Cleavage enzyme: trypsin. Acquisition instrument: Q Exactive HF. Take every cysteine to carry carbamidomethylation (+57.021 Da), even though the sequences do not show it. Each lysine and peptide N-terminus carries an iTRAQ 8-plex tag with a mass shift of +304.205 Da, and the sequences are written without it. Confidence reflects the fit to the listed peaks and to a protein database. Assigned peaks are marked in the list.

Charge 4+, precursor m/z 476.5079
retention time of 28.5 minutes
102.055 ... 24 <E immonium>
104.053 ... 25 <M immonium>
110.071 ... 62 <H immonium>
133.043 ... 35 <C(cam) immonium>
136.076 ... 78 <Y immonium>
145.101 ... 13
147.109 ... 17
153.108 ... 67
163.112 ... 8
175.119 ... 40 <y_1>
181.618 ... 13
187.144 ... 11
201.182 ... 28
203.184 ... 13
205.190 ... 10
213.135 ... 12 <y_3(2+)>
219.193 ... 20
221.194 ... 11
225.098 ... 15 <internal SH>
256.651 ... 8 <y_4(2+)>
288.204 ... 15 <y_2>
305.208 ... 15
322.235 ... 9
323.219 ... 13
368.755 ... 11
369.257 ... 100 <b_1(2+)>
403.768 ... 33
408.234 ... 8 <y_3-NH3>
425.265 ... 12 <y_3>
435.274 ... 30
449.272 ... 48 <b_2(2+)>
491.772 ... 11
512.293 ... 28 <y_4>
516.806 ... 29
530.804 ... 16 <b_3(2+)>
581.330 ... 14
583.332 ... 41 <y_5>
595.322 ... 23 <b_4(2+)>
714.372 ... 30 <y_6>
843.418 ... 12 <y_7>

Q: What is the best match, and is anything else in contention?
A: KCYEMASHLR, 0.99

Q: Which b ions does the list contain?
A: b1, b2, b3 and b4.

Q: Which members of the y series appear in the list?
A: y1, y2, y3, y4, y5, y6 and y7.

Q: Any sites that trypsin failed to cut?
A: Yes; the enzyme missed 1, after K1.